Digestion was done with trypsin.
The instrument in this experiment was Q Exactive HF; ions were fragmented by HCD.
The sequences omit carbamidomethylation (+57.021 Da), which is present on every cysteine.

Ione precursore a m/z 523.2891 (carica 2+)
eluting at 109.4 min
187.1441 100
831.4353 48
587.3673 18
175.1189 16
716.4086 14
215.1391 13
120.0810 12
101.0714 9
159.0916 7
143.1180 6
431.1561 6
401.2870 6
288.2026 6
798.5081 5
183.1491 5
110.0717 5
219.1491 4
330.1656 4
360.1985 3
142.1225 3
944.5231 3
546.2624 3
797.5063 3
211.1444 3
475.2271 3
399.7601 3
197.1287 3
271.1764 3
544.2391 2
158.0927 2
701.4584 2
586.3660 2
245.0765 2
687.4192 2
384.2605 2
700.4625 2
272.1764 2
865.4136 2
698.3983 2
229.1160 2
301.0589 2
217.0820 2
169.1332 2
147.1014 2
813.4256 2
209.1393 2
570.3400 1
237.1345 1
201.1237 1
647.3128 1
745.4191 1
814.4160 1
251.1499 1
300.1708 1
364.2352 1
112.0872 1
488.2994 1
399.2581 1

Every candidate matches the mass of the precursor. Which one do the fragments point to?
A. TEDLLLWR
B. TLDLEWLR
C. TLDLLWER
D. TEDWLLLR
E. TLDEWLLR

E, which is TLDEWLLR.

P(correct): 0.99
Peaks accounted for: a(2) (187.1441), y(6) (831.4353), y(4) (587.3673), y(1) (175.1189), y(5) (716.4086), b(2) (215.1391), imm. W (159.0916), int(DEW) (431.1561), y(3) (401.2870), y(2) (288.2026), b(3) (330.1656), y(7) (944.5231), b(2)-H2O (197.1287), y(2)-NH3 (271.1764), int(LDEW) (544.2391), y(1)-NH3 (158.0927), int(DE) (245.0765), y(3)-NH3 (384.2605), int(WL-CO) (272.1764), y(5)-H2O (698.3983), int(LD) (229.1160), int(DE-CO) (217.0820), y(6)-H2O (813.4256), y(4)-NH3 (570.3400), int(LD-CO) (201.1237), y(6)-NH3 (814.4160), int(WL) (300.1708), imm. R-NH3 (112.0872)